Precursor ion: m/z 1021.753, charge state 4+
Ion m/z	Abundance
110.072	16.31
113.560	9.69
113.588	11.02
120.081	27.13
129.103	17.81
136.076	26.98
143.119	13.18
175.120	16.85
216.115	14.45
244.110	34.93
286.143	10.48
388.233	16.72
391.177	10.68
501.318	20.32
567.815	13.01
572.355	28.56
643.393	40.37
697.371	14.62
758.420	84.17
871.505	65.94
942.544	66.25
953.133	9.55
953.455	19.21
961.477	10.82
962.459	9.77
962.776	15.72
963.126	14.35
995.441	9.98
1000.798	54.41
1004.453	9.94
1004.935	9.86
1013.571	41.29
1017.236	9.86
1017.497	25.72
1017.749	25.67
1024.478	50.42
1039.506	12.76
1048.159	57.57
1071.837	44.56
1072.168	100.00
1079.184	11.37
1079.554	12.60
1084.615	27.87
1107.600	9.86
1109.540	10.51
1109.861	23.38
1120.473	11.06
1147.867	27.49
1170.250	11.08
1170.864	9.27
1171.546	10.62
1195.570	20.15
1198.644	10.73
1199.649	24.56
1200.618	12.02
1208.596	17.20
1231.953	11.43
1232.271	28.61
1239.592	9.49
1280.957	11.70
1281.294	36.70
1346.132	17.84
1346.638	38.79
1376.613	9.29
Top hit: GWFADDTPARFEAYGWHVVRDVDGHDAAALDAALAAAR (90%)
Share of listed intensity explained: 77%
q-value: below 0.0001
From protein: Transketolase (tkt, Q728S3)
Position in protein: 195-232
Annotation: 1072.168 is b29³⁺+i, 758.420 is y8, 942.544 is y10, 871.505 is y9, 1048.159 is b28³⁺, 1000.798 is b26³⁺, 1024.478 is b27³⁺, 1071.837 is b29³⁺, 1013.571 is y11, 643.393 is y7, 1346.638 is b23²⁺+i, 1281.294 is y36³⁺+i, 244.110 is b2, 572.355 is y6, 1084.615 is y12, 1147.867 is b31³⁺, 120.081 is imm(F), 136.076 is imm(Y), 1017.497 is precursor-NH3⁴⁺, 1017.749 is precursor-NH3⁴⁺+i, 1199.649 is y13, 501.318 is y5, 1346.132 is b23²⁺, 175.120 is y1, 388.233 is y4, 110.072 is imm(H), 697.371 is y15²⁺, 216.115 is a2, 1200.618 is y23²⁺, 1280.957 is y36³⁺, 1231.953 is y35³⁺, 391.177 is b3, 1171.546 is b32³⁺, 1109.540 is b30³⁺, 995.441 is b17-H2O²⁺, 1004.453 is b17²⁺, 1017.236 is precursor-H2O⁴⁺, 962.459 is b25³⁺, 1376.613 is b12-NH3

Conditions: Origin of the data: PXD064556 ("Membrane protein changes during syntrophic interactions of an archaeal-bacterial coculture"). Species listed for the study: Nitratidesulfovibrio vulgaris str. Hildenborough and Methanococcus maripaludis S2. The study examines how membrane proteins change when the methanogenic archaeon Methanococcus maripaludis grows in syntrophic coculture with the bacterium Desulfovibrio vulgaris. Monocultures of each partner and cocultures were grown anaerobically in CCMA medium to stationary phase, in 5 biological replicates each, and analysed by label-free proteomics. Experimental condition: material: whole cells; medium: CCMA medium, anaerobic, 37 °C; time: stationary phase. Enzymatic digestion was performed using trypsin. Instrument and fragmentation method: Orbitrap Exploris 480, HCD.